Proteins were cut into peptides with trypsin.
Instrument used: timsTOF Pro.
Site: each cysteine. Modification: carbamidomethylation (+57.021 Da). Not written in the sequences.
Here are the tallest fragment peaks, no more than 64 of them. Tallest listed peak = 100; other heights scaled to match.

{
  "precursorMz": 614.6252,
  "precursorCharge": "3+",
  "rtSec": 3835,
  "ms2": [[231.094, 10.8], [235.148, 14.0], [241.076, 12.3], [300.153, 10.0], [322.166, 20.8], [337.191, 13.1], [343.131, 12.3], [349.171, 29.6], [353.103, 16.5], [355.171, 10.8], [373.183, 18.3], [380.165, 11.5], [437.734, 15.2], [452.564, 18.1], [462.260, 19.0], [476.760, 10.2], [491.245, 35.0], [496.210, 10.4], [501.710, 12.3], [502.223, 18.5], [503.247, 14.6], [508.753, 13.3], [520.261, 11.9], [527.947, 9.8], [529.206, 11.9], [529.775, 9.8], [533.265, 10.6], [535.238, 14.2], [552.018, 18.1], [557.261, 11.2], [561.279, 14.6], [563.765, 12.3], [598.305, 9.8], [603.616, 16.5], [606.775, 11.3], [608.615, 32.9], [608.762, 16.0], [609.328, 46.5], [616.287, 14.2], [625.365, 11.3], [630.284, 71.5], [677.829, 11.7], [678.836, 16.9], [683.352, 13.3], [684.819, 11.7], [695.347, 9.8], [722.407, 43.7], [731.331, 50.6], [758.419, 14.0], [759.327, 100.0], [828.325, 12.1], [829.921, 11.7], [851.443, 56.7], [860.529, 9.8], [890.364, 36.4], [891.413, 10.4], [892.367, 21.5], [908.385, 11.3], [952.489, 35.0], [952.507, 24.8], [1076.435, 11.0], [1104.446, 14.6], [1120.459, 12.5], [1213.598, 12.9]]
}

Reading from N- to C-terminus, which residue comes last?
Lysine, K.

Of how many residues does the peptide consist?
15 amino acid residues.

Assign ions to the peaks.
y3 +DSK	349.171
y4 +L	462.260
y5 +F	609.328
y6 +I	722.407
y7 +E	851.443
y8 +T	952.507
y8^2	476.760
b3 +RTD	373.183
b4 +E	502.223
b5 +Q	630.284
b6 +E	759.327
b6^2	380.165
b7 +M	890.364
b8^2 +T	496.210
b9 +E	1120.459
y9-H2O^2	533.265
b3-H2O	355.171
b10-NH3^2	608.762
a6	731.331
parent-H2O^3	608.615

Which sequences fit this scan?
RTDEQEMTEIFLDSK
Certainty: 0.99

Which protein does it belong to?
GCN5-related N-acetyltransferase (Fjoh_2568, A5FGS0), residues 41 to 55.

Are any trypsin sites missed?
1 missed, following R1.

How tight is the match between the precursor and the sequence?
The error is +1.3 ppm, given a calculated m/z of 614.6244.